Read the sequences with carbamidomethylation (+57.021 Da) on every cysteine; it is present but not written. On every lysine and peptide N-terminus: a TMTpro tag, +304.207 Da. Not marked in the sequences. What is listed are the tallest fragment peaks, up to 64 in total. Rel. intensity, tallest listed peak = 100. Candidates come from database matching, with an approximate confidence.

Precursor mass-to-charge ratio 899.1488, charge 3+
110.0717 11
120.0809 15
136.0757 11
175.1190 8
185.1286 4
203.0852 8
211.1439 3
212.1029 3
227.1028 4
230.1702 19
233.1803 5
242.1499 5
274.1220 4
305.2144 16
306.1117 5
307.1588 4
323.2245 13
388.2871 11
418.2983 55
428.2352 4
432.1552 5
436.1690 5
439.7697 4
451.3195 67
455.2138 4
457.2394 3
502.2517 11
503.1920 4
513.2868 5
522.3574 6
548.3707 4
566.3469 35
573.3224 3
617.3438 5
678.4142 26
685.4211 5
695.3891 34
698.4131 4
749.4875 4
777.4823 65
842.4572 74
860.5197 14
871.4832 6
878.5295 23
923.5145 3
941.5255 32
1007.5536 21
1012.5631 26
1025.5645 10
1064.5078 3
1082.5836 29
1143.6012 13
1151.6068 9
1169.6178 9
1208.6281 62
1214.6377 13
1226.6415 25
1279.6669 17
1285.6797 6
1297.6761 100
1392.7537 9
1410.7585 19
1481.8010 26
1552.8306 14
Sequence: LPYVTM(ox)GSGALAAMAVFEDK - 99%
Modified residues: oxidation on M6
Elemental formula: C109[13C]14H197N23[15N]4O35S2
Precursor error: -0.5 ppm
From protein: proteasome endopeptidase complex (PSMB7, A0A9F5MNS3)
Position in protein: 212-231
Taxon: Python bivittatus
Observed mass: 2694.425 Da
Fragment ions: {"120.08": "imm(F)", "136.08": "imm(Y)", "185.13": "internal AL", "203.09": "internal AM", "242.15": "internal GAL", "274.12": "internal AAM", "305.21": "whole tag", "306.11": "internal TM(ox)G", "418.30": "b1", "451.32": "y1", "566.35": "y2", "678.41": "b3", "695.39": "y3", "749.49": "a4", "777.48": "b4", "842.46": "y4", "860.52": "b5-H2O", "878.53": "b5", "923.51": "y5-H2O", "941.53": "y5", "1007.55": "b6-H2O", "1012.56": "y6", "1025.56": "b6", "1082.58": "b7", "1143.60": "y7", "1151.61": "b8-H2O", "1169.62": "b8", "1208.63": "b9-H2O", "1214.64": "y8", "1226.64": "b9", "1279.67": "b10-H2O", "1285.68": "y9", "1297.68": "b10", "1392.75": "b11-H2O", "1410.76": "b11", "1481.80": "b12", "1552.83": "b13"}

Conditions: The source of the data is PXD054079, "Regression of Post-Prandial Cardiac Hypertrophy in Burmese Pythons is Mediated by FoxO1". Organism(s): Python bivittatus. Conditions of this sample: material: heart ventricle tissue; mixed: pooled feeding timepoints (TMT multiplex). The digest was prepared with trypsin. Spectrometer: Q Exactive HF-X. Peaks come from MaxQuant's processed lists, in which most multiply charged fragments are given as 1+.